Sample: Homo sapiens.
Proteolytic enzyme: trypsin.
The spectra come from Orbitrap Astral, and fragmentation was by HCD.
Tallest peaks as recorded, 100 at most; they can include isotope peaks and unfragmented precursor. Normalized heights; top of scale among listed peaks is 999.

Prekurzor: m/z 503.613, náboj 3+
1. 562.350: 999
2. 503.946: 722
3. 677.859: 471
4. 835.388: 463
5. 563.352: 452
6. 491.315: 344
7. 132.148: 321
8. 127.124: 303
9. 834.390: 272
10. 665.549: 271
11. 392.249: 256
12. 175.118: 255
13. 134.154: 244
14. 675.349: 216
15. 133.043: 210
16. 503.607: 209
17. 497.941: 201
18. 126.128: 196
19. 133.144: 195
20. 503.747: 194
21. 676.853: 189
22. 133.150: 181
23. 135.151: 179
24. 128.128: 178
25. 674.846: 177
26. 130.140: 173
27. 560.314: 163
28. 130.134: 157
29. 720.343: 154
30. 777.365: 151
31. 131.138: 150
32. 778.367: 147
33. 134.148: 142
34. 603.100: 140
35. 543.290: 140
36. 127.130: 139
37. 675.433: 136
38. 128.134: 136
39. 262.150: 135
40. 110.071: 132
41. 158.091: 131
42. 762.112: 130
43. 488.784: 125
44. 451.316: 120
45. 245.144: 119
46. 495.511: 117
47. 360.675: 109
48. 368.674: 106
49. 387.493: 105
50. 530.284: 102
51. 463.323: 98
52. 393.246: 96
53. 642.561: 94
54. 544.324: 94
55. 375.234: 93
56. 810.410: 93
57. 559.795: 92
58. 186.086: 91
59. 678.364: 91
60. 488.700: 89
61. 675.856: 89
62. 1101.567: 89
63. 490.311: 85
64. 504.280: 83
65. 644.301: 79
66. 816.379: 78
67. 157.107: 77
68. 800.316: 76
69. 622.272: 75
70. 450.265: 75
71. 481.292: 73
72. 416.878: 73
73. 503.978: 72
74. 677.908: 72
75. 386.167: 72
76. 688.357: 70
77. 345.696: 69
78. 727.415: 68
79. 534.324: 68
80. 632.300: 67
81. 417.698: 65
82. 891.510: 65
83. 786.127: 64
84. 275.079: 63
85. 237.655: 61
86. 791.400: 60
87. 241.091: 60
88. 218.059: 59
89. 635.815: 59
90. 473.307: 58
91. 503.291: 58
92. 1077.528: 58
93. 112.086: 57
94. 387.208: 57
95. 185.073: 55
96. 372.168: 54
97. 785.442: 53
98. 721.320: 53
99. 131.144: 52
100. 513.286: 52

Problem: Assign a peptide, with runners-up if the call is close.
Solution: [TMTpro]-SVALGGC[Carbamidomethyl]GQLSR - 90%

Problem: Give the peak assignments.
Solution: y1 = 175.12, y2 = 262.15, y3 = 375.23, y5 = 560.31, y6 = 720.34, y6^2 = 360.68, y7 = 777.37, y8 = 834.39, y8^2 = 417.70, b1 = 392.25, b2 = 491.32, b3 = 562.35, b4 = 675.43, y1-H2O = 157.11, y1-NH3 = 158.09, y5-NH3 = 543.29, y8-H2O = 816.38, b2-H2O = 473.31, a2 = 463.32, prec^3 = 503.61, internal-GGC[Carbamidomethyl] = 275.08, Imm-R-NH3 = 112.09, Imm-C(cam) = 133.04, tag reporter = 126.13, tag reporter = 127.12, tag reporter = 127.13, tag reporter = 128.13, tag reporter = 128.13, tag reporter = 130.13, tag reporter = 130.14, tag reporter = 131.14, tag reporter = 131.14, tag reporter = 132.15, tag reporter = 133.14, tag reporter = 133.15, tag reporter = 134.15, tag reporter = 134.15, tag reporter = 135.15, b3+i = 563.35, y7+i = 778.37

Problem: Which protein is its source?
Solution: F-box/LRR-repeat protein 15 (FBXL15, Q9H469), residues 118 to 129.

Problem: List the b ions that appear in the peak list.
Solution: b1, b2, b3 and b4.

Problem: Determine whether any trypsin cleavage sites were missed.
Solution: Missed sites: 0.

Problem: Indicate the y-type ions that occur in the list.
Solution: y1, y2, y3, y5, y6, y7 and y8.